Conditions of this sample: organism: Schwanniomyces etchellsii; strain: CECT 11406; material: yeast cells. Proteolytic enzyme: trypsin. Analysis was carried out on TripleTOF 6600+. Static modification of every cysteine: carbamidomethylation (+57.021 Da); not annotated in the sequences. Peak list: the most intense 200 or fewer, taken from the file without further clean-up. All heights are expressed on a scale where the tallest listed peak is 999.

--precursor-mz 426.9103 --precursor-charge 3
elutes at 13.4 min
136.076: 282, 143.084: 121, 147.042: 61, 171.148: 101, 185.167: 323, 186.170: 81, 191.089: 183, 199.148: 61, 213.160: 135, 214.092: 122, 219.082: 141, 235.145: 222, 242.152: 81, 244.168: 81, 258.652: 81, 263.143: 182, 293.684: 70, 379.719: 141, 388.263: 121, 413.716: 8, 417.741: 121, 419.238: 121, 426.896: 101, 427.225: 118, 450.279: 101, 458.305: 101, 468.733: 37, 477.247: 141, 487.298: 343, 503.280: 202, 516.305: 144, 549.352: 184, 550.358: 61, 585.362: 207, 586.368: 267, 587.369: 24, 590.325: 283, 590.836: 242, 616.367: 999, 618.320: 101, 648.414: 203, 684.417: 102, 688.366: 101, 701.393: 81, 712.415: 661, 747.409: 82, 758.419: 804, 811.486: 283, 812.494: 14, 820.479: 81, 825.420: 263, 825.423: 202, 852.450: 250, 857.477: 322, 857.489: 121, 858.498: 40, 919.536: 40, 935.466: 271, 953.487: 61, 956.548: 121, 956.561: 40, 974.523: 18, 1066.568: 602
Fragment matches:
m/z 458.305: y(4)
m/z 688.366: y(6) +DD
m/z 825.423: y(7) +H
m/z 953.487: y(8) +Q
m/z 477.247: y(8)^2
m/z 1066.568: y(9) +I
m/z 590.325: y(10)^2 +L
m/z 213.160: b(2) +VL
m/z 503.280: b(9)^2
m/z 935.466: y(8)-H2O
m/z 468.733: y(8)-NH3^2
m/z 185.167: a(2)
m/z 186.170: a(2)+i
Peptide call: VLIQHDDIAVR
Reliability: very high, 99%
Chemical formula: C56H95N17O17
Error: -0.1 ppm
Matched intensity: 23%
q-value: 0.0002
Observed mass: 1277.709 Da